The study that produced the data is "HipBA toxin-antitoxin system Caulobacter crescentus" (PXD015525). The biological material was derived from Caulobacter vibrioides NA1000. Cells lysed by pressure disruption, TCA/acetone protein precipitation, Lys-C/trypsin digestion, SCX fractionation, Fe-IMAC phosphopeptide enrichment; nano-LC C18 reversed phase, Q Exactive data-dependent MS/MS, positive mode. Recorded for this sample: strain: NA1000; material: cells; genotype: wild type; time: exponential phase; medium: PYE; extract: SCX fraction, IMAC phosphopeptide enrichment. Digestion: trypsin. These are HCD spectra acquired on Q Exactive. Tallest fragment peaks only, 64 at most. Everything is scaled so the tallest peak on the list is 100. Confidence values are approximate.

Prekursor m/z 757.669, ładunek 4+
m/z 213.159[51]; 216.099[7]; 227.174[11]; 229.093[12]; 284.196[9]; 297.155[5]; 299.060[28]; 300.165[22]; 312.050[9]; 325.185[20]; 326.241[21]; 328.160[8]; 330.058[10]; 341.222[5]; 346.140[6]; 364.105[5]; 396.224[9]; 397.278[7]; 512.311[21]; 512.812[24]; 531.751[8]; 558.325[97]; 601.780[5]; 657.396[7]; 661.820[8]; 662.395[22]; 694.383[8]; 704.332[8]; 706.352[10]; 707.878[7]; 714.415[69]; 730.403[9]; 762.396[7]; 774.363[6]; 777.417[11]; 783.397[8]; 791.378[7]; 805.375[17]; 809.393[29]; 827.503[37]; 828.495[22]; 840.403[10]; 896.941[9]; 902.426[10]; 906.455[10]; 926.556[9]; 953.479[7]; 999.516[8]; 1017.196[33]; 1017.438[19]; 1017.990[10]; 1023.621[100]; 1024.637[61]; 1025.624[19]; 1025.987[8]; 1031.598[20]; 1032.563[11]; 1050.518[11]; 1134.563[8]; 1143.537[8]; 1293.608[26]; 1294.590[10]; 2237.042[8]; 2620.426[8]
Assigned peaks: {"y5": 558.325, "y6": 657.396, "y7": 714.415, "y8": 827.503, "y9": 926.556, "y10": 1023.621, "y10^2+": 512.311, "b2": 213.159, "b3": 326.241, "b4": 397.278, "b12": 1031.598, "b16^2+": 694.383, "int TN": 216.099, "int II": 227.174, "int NLP": 325.185, "y10^2+ M+1": 512.812}
Match: VIIAGAGGAAHLPGMAASMTNLPVLGVPVQSK, probability 90%
Modifications: none
Elemental formula: C134H227N37O38S2
Calculated monoisotopic mass: 3026.6409 Da
Intensity explained: 46%
Protein: N5-carboxyaminoimidazole ribonucleotide mutase (purE, A0A0H3CC72)
Protein positions: 63-94
Taxon: Caulobacter vibrioides
Stretches of unproven order: V1-I2, G5-L12, P13-A16, A17-L22, P28-K32